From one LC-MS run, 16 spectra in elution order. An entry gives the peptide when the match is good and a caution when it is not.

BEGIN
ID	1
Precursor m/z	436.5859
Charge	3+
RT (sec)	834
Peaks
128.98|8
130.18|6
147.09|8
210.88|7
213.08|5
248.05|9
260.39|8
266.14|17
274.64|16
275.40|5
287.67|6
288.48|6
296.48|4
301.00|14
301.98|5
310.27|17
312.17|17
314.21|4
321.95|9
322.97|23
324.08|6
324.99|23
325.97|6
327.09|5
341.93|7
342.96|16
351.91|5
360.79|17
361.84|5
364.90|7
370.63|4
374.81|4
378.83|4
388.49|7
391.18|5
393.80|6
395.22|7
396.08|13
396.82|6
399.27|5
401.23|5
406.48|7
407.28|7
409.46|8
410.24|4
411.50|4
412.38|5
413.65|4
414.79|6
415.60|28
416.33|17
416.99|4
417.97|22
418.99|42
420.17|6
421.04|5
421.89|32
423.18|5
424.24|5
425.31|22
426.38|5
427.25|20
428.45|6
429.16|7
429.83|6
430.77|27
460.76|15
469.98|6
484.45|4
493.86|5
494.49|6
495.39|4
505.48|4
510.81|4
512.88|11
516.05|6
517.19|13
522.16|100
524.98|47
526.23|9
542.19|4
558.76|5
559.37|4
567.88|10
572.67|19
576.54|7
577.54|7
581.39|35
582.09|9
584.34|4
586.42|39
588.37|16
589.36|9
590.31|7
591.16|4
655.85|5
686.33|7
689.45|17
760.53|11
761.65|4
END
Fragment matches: none
Rank 1: unknown

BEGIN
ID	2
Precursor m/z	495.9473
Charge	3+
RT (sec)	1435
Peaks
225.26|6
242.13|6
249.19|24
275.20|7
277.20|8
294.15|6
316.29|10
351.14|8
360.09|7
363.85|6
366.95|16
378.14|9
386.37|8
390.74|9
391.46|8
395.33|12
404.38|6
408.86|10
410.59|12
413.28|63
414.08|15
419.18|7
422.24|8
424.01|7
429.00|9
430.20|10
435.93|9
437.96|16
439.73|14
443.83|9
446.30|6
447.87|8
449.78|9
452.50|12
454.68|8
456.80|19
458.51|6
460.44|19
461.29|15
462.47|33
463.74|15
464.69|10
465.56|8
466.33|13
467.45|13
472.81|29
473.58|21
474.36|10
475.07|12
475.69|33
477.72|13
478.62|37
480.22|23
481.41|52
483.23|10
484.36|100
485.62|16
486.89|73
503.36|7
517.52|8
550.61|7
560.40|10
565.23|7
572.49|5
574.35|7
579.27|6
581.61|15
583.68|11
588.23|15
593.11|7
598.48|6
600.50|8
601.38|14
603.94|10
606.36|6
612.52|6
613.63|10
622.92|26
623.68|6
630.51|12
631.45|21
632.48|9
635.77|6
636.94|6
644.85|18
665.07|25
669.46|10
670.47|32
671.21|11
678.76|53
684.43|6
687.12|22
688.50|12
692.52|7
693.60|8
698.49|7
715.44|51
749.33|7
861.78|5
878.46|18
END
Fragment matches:
y4	503.36
y5 +A	574.35
y6 +G	631.45
y7(2+) +T	366.95
y9(2+) +AA	437.96
y13(3+)	462.47
b4(2+)	249.19
b5 +D	612.52
b9(2+)	456.80
b13(2+)	670.47
b3-H2O	294.15
y6 13C	632.48
Rank 1: TPIK(+57.02)DAATGAVKEK
Match confidence: 0.20
Runners-up: TPIKD(+57.02)AATGAVKEK (confidence 0.20); TPIKDAATGAVK(+57.02)EK (confidence 0.15); TPIKDAATGAVKE(+57.02)K (confidence 0.10)

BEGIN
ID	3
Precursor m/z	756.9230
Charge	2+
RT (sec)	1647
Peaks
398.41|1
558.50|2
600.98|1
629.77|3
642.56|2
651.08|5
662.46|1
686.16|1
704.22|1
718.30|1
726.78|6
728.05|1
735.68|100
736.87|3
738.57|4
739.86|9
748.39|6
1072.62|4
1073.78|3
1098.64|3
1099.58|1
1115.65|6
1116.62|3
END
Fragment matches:
y9	1115.65
y11(2+) +GK	651.08
y9-NH3	1098.64
y9-NH3 13C	1099.58
y9 13C	1116.62
Rank 1: VLGKPK(+43.01)QEELNSK
Match confidence: 0.15
Runners-up: VLGKPKQEELNSK(+43.01) (confidence 0.10); (+43.01)-VLGKPKQEELNSK (confidence 0.10)

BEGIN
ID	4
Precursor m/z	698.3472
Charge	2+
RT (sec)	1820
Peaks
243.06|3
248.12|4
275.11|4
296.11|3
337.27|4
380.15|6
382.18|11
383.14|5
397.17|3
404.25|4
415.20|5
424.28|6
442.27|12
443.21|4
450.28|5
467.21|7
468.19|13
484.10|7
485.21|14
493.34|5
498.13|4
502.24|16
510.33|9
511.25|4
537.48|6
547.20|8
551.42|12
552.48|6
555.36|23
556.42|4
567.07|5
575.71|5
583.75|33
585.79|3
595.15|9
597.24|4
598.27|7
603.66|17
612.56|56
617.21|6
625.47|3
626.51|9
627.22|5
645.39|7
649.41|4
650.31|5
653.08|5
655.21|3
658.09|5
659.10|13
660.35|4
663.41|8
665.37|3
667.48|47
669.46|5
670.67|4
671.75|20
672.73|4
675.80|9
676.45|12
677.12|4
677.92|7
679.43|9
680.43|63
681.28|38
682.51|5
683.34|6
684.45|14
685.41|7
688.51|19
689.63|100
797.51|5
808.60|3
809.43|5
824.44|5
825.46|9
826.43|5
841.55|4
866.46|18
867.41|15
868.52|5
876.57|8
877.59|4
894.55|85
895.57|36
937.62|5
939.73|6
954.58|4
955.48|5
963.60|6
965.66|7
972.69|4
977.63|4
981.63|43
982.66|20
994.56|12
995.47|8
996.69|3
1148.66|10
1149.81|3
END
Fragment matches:
y2 +TK	248.12
y3 +H(+57.02)	442.27
y4 +L	555.36
y5 +E	684.45
y6 +I	797.51
y7 +P	894.55
y8 +S	981.63
y10(2+) +NQ	612.56
b4	415.20
b5 +S	502.24
b8 +PIE	841.55
b9 +L	954.58
b10 +H(+57.02)	1148.66
y3-H2O	424.28
y7-H2O	876.57
y8-H2O	963.60
b4-H2O	397.17
b5-NH3	485.21
b8-NH3	824.44
precursor-H2O(2+)	689.63
y3 13C	443.21
y4 13C	556.42
y5 13C	685.41
y7 13C	895.57
y8 13C	982.66
b10 13C	1149.81
Rank 1: GDNQSPIELH(+57.02)TK
Match confidence: 0.75

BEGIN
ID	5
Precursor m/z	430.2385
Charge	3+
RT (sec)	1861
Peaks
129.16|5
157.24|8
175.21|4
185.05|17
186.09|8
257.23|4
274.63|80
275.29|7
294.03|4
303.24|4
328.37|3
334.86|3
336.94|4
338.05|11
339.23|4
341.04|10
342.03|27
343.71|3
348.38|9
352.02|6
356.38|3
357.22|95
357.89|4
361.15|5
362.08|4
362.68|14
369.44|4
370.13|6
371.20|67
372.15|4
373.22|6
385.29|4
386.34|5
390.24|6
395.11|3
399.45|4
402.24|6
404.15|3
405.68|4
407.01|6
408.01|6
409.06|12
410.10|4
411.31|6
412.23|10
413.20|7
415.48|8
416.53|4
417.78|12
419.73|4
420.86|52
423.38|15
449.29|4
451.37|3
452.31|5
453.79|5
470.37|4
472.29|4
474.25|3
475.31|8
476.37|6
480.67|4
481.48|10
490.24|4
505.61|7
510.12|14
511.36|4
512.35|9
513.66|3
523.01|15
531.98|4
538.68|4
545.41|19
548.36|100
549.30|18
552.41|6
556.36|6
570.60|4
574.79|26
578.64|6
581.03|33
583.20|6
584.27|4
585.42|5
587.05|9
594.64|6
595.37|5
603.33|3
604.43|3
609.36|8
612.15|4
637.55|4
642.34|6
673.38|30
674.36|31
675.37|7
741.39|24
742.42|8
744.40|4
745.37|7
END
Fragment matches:
y1 +R	175.21
y2 +Y	338.05
y4 +PL	548.36
y4(2+)	274.63
y8(2+)	510.12
y9(2+) +A	545.41
y10(2+) +A	581.03
y11(2+) +G	609.36
b2 +AG	129.16
b7	642.34
b8 +V	741.39
b8(2+)	371.20
y4 13C	549.30
b8 13C	742.42
Rank 1: AGAAE(+57.02)KGVPLYR
Match confidence: 0.45
Runners-up: AGAAEK(+57.02)GVPLYR (confidence 0.20); (+57.02)-AGAAEKGVPLYR (confidence 0.05)

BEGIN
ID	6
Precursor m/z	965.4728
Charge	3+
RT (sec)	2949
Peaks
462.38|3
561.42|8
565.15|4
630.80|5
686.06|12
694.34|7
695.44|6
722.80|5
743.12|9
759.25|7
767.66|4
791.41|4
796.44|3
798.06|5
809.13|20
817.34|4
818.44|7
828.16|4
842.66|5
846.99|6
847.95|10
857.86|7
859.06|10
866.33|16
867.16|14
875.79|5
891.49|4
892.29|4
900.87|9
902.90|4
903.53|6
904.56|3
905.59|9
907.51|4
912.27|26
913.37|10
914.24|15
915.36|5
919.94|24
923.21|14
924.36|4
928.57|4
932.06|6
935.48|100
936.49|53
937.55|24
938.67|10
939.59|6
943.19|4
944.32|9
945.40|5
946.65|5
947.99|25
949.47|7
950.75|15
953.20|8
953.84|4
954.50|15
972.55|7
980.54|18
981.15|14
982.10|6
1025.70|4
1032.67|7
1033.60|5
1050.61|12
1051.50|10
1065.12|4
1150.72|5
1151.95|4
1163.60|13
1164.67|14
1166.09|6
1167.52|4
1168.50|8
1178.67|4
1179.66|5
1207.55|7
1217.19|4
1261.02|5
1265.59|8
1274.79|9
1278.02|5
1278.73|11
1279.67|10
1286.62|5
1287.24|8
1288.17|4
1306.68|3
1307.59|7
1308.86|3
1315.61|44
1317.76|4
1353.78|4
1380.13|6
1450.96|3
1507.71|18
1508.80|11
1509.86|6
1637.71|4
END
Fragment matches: none
Rank 1: no reliable match

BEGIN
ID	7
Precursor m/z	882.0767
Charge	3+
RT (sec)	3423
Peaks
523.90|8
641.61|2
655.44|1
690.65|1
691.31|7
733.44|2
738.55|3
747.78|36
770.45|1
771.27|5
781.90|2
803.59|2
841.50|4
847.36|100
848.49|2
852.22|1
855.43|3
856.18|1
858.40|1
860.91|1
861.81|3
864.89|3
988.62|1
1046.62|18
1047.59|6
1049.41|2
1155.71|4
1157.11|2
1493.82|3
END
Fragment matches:
y6	733.44
y11(2+)	691.31
y12(2+) +C(+57.02)	771.27
y18(3+)	738.55
y19(2+) +P	1155.71
Rank 1: SFVPDKGAHYC(+57.02)VPC(+57.02)YEN(+0.98)KFAPR at M+1
Match confidence: 0.65

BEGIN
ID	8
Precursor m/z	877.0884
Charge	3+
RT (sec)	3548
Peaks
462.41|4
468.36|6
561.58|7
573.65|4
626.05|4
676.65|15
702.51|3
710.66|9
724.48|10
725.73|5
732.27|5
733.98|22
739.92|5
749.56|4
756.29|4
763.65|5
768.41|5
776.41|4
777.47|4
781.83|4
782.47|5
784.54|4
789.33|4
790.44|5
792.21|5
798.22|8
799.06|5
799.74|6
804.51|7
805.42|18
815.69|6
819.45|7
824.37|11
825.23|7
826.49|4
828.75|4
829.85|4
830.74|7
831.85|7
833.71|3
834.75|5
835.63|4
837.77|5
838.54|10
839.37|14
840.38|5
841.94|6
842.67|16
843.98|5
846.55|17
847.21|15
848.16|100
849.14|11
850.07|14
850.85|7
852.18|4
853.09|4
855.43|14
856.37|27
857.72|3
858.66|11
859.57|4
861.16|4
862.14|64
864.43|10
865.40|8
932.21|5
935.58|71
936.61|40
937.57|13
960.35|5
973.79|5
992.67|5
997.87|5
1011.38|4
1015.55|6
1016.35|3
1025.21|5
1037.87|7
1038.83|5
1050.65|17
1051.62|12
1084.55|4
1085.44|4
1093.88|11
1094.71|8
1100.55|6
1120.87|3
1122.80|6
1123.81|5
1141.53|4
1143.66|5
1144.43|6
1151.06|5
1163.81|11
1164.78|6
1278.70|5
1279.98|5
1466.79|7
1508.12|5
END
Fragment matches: none
Rank 1: unknown

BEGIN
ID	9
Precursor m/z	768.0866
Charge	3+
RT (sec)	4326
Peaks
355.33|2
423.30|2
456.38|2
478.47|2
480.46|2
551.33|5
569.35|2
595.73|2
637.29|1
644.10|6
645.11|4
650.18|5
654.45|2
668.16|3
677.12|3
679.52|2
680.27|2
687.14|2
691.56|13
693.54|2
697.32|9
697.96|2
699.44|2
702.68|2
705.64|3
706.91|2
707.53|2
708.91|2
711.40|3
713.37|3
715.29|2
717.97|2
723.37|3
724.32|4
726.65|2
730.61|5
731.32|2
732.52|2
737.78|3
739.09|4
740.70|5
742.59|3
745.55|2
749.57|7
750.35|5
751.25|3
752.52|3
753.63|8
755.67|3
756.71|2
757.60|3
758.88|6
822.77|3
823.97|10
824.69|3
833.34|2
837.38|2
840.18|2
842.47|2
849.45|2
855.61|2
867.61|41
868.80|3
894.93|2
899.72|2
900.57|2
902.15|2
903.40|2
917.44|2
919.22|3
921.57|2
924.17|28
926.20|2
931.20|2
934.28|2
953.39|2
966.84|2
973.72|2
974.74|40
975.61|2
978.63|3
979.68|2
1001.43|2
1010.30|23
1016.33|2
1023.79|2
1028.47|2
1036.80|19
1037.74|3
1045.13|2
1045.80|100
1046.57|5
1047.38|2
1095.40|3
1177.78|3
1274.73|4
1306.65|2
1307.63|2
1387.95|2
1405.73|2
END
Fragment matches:
y13(2+)	823.97
y14(2+) +S	867.61
y15(2+) +L	924.17
y16(2+) +T	974.74
y17(2+) +A	1010.30
y18(3+) +A	697.32
b6	569.35
y18-H2O(2+)	1036.80
y18-H2O(3+)	691.56
b6-H2O	551.33
y18(2+) or y8	1045.80
Rank 1: IVAATLSDPELFKE(+57.02)WKGNVK
Match confidence: 0.30
Runners-up: IVAATLSDPE(+57.02)LFKEWKGNVK (confidence 0.25); IVAATLSD(+57.02)PELFKEWKGNVK (confidence 0.10)

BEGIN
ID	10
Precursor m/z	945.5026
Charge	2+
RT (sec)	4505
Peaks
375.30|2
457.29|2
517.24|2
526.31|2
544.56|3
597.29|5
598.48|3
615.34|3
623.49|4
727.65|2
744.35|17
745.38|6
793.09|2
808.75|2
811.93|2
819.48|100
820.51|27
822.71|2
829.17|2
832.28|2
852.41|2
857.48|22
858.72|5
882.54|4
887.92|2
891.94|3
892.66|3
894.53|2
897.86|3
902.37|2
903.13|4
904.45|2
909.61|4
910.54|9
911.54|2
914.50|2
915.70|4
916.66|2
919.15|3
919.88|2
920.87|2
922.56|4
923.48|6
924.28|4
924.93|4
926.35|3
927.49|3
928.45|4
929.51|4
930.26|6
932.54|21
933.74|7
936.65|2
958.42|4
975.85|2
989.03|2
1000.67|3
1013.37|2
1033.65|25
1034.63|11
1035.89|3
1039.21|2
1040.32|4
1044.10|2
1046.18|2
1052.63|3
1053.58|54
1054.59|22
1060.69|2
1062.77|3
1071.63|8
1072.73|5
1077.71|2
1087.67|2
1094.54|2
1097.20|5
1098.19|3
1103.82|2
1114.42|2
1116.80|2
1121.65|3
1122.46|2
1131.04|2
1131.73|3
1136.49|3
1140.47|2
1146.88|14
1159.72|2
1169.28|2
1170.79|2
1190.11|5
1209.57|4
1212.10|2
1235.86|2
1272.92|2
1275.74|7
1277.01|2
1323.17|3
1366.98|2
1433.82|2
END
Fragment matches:
y5	623.49
y7 +PV	819.48
y8 +I	932.54
y9 +T	1033.65
y10 +I	1146.88
y11 +E	1275.74
b6	615.34
b7 +E	744.35
b8 +I	857.48
b10 +TI	1071.63
b6-H2O	597.29
b10-H2O	1053.58
b6-H2O 13C	598.48
b7 13C	745.38
y7 13C	820.51
y9 13C	1034.63
b10 13C	1072.73
Rank 1: (+57.02)-AVTQSAEITIPVTFEAR
Match confidence: 0.70

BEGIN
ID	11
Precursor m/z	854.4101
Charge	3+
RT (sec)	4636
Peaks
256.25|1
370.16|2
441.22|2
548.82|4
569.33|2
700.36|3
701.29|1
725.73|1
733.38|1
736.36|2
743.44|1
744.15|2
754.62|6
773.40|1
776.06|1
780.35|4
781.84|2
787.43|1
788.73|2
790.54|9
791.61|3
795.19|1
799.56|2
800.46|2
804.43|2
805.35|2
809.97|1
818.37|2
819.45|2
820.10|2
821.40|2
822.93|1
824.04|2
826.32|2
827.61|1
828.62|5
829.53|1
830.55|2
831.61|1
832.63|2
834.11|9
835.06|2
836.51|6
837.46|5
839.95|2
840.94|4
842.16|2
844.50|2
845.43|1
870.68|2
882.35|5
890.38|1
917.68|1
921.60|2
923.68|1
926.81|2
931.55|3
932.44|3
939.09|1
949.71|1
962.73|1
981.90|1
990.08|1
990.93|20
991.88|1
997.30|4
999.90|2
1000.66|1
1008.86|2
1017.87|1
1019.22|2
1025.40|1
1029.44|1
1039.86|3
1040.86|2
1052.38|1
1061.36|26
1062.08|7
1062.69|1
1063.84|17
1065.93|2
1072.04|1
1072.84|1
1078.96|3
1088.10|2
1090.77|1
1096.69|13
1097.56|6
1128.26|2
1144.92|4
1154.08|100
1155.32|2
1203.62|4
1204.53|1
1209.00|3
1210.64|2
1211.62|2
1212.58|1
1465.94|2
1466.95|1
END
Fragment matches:
y5	700.36
y6 +V	799.56
y9(2+) +PEA	548.82
y10 +D	1211.62
y18(2+)	1061.36
b4	441.22
b17(2+)	931.55
b18(2+) +M	997.30
b20(2+) +YV	1128.26
b7-H2O	780.35
y19(2+) or y9	1096.69
y5 13C	701.29
y10 13C	1212.58
Rank 1: (+57.02)-VVNAPIFHVNSDDPEAVMYVC(+57.02)K
Match confidence: 0.70

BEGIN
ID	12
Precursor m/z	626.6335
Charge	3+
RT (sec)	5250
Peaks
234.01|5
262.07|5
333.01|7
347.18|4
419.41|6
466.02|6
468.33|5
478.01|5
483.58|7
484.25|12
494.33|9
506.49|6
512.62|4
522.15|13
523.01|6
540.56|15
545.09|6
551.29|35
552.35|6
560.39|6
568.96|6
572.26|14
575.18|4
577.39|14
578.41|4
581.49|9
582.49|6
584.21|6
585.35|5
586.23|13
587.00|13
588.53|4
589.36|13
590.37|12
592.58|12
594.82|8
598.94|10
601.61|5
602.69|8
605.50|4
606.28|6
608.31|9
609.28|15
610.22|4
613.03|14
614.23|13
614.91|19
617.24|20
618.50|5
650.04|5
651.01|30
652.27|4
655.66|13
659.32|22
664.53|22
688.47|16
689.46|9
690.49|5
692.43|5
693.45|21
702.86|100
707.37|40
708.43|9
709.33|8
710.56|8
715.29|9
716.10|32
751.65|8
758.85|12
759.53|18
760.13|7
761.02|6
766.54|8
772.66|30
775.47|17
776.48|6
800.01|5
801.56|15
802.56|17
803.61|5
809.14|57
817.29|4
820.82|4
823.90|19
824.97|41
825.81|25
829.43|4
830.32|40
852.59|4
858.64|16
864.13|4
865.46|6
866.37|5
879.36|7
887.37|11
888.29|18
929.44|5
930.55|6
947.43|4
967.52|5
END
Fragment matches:
y3 +ATR	347.18
y4 +F	494.33
y5 +G	551.29
y7 +GV	707.37
y14(2+)	809.14
b2 +NF	262.07
b9(2+)	586.23
b10(2+) +G	614.91
b11(2+) +V	664.53
b9-H2O(2+)	577.39
y5 13C	552.35
y7 13C	708.43
Rank 1: NFDDYM(+57.02)KSLGVGFATR
Match confidence: 0.45
Runners-up: NFDDYMK(+57.02)SLGVGFATR (confidence 0.20); NFDD(+57.02)YMKSLGVGFATR (confidence 0.05)

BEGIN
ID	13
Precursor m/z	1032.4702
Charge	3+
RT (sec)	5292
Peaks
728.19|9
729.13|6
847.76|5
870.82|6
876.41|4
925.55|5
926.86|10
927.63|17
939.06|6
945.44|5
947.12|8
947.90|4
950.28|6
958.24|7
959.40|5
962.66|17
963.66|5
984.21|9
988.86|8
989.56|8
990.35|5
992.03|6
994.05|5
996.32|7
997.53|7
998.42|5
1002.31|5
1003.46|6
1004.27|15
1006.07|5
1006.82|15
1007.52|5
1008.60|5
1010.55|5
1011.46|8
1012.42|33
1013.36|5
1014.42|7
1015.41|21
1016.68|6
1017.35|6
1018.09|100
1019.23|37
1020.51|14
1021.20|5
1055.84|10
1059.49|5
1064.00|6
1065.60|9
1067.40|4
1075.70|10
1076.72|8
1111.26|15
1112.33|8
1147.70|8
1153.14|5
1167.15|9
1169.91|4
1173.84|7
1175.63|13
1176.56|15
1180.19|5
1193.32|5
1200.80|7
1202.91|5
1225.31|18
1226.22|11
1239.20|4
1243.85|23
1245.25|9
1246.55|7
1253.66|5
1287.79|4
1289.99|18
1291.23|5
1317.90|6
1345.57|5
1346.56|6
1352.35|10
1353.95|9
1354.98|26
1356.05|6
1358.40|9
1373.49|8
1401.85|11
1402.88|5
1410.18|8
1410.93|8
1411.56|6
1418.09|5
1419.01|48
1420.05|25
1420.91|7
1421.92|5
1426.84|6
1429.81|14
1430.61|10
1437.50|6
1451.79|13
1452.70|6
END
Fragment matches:
y12	1401.85
y16(2+)	926.86
y17(2+) +A	962.66
y19(2+) +LL	1075.70
y20(2+) +A	1111.26
y21(2+) +E	1175.63
y22(2+) +V	1225.31
y23(2+) +E	1289.99
y25(2+) +EE	1419.01
b9	1059.49
b24(2+)	1352.35
y12 13C	1402.88
Rank 1: MKEEEVEALLAGQEDSNGC(+57.02)INYEAFVK plus a sodium ion in place of a proton (+21.982 Da), site not determined
Match confidence: 0.90

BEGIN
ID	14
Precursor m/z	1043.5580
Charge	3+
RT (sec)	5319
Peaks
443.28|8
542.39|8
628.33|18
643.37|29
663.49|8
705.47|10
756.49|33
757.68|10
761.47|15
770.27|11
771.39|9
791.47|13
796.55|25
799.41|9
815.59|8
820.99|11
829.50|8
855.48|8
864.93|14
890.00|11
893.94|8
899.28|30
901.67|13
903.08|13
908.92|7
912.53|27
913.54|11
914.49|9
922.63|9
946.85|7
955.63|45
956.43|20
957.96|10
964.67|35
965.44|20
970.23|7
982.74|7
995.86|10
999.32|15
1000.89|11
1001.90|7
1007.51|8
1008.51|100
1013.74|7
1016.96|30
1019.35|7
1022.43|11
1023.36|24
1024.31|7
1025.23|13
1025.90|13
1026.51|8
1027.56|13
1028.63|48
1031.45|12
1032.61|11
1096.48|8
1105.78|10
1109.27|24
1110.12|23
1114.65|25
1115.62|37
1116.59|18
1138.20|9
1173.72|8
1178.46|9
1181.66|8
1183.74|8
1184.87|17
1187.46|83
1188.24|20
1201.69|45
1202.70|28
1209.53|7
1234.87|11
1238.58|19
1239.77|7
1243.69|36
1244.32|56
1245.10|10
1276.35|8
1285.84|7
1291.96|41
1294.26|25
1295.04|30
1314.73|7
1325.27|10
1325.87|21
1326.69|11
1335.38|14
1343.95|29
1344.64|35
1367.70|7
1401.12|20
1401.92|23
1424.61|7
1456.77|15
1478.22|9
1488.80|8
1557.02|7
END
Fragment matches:
y4	443.28
y5 +V	542.39
y6 +T	643.37
y7 +L	756.49
y9 +GV	912.53
y10 +D	1027.56
y11 +S	1114.65
y12 +S	1201.69
y13 +L	1314.73
y15 +SS	1488.80
y20(2+)	1007.51
b7	901.67
b9 +VD	1115.62
b11 +PL	1325.87
b11(2+)	663.49
b14(2+) +TIT	820.99
b17(2+) +SSL	964.67
b18(2+) +S	1008.51
b20(2+) +SD	1109.27
b22(2+) +GV	1187.46
b23(2+) +L	1243.69
b24(2+) +T	1294.26
b25(2+) +V	1343.95
b26(2+) +N	1401.12
y12-H2O	1183.74
b17-H2O(2+)	955.63
b23-H2O(2+)	1234.87
y7 13C	757.68
y9 13C	913.54
b9 13C	1116.59
y12 13C	1202.70
b11 13C	1326.69
Rank 1: (+57.02)-KYRIPADVDPLTITSSLSSDGVLTVNGPR
Match confidence: 0.30
Runners-up: K(+57.02)YRIPADVDPLTITSSLSSDGVLTVNGPR (confidence 0.20); KYRIPAD(+57.02)VDPLTITSSLSSDGVLTVNGPR (confidence 0.15); KYRIPADVD(+57.02)PLTITSSLSSDGVLTVNGPR (confidence 0.05)

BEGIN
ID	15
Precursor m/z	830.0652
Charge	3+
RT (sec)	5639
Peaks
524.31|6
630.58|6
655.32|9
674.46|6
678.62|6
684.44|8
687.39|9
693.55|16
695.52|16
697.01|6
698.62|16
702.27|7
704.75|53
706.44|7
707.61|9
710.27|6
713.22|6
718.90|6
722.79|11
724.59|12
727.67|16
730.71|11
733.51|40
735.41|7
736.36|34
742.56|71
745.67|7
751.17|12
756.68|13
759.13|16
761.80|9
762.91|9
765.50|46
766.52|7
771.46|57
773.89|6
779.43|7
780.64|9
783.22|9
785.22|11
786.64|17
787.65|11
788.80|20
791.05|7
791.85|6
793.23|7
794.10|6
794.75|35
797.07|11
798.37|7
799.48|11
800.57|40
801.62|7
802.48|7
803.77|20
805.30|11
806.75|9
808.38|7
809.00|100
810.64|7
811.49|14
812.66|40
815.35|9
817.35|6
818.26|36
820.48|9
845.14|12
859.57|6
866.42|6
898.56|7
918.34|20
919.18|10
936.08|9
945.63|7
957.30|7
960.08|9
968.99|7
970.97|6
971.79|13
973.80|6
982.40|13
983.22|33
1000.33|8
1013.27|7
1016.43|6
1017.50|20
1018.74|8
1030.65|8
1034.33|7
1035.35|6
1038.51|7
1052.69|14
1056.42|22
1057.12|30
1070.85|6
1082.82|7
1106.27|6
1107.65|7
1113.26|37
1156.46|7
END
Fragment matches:
y5	524.31
y14(2+)	794.75
y19(2+)	1057.12
b13(2+)	759.13
b15(2+) +TA	845.14
b17(2+) +FE	983.22
b18(2+) +F	1056.42
b18(3+)	704.75
b19(2+) +L	1113.26
b19(3+)	742.56
b20(3+) +S	771.46
y7 or b21(3+)	800.57
Rank 1: M(+15.99)DLTAKE(-18.01)LTEEKETAFEFLSSA
Match confidence: 0.20
Runners-up: M(+15.99)DLTAKELTE(-18.01)EKETAFEFLSSA (confidence 0.15); M(+15.99)DLTAKELTEE(-18.01)KETAFEFLSSA (confidence 0.15); M(+15.99)DLTAKELTEEKE(-18.01)TAFEFLSSA (confidence 0.10)

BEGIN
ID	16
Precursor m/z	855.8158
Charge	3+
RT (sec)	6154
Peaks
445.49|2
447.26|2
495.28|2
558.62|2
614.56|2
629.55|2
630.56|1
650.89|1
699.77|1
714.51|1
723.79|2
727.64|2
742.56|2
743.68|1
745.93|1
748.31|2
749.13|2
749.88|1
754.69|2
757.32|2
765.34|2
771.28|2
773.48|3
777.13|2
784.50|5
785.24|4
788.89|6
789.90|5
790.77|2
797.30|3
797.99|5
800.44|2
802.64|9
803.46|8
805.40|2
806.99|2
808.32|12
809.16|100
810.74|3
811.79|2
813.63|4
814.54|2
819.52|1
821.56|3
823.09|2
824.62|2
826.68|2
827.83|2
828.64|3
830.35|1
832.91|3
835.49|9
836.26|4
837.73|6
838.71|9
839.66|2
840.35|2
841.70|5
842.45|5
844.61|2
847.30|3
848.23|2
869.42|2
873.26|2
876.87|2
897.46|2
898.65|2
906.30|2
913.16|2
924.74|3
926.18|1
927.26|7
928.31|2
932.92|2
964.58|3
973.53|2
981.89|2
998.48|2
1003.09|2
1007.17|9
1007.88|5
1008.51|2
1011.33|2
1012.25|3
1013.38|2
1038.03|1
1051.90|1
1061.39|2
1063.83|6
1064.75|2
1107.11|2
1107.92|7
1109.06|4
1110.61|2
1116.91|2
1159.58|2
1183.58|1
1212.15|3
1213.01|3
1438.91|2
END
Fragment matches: none
Rank 1: unassigned

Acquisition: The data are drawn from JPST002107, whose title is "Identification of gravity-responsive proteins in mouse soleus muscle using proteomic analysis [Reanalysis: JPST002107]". The sample originates from Mus musculus. Sample details: strain: C57BL/6J; material: soleus muscle; treatment: hypergravity. Protease: trypsin. Source instrument: LTQ Orbitrap Elite. Low-resolution MS/MS; allow 0.5 m/z on fragment masses.